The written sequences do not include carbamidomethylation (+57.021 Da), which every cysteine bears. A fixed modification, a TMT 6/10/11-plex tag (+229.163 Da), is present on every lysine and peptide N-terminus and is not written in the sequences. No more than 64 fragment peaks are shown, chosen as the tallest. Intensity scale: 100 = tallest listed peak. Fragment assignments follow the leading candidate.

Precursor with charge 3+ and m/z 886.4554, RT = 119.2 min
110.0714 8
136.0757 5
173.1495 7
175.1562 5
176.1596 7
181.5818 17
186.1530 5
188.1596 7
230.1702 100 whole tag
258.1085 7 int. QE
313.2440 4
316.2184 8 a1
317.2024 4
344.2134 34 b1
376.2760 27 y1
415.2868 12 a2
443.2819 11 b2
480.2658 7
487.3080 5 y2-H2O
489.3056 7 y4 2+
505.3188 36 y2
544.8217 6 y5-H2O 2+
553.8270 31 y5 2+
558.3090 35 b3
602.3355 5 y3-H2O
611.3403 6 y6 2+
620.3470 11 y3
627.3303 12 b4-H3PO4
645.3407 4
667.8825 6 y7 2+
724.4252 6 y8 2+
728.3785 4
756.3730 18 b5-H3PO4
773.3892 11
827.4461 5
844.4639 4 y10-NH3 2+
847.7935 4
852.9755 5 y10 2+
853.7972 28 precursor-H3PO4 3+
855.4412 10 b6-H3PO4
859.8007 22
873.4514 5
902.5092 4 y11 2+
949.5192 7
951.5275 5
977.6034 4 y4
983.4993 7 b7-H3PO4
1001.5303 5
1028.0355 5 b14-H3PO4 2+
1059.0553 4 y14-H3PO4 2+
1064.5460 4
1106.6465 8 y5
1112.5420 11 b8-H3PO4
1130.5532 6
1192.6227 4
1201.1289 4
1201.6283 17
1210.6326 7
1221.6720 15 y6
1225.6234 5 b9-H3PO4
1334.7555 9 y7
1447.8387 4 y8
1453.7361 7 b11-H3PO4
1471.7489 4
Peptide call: NVDS[+79.9663]EVQEIIDEKDEK
Confidence in the match: firm
Modified residues: phosphorylation on S4; Chemical formula: C102[13C]12H189N23[15N]3O43P; Matched intensity: 72%; Bond coverage: 13 of 15; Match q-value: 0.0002; From protein: Early transcribed membrane protein 10.2 (PF3D7_1033200, Q8IJ76); Position in protein: 83-98; Organism: Plasmodium falciparum; Measured neutral mass: 2656.344 Da; Order taken from the database: S4-E5, Q7-E8

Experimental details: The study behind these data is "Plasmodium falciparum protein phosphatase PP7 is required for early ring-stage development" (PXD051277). Organism(s): Plasmodium falciparum 3D7. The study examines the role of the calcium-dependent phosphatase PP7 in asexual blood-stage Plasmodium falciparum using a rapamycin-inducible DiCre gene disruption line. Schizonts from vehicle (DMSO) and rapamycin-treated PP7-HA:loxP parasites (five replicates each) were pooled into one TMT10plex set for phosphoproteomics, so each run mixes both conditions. The sample: strain: 3D7 DiCre PP7-HA:loxP; material: schizonts (saponin-lysed parasite pellet); medium: RPMI 1640 with Albumax II in human erythrocytes; extract: SMOAC phosphopeptide enrichment, basic reversed-phase fractionation; tmt channels: vehicle (DMSO) vs rapamycin-induced PP7 disruption, 5 each; fraction: fraction 4. Proteins were subjected to digestion with trypsin. Recorded with HCD fragmentation (instrument: Orbitrap Eclipse).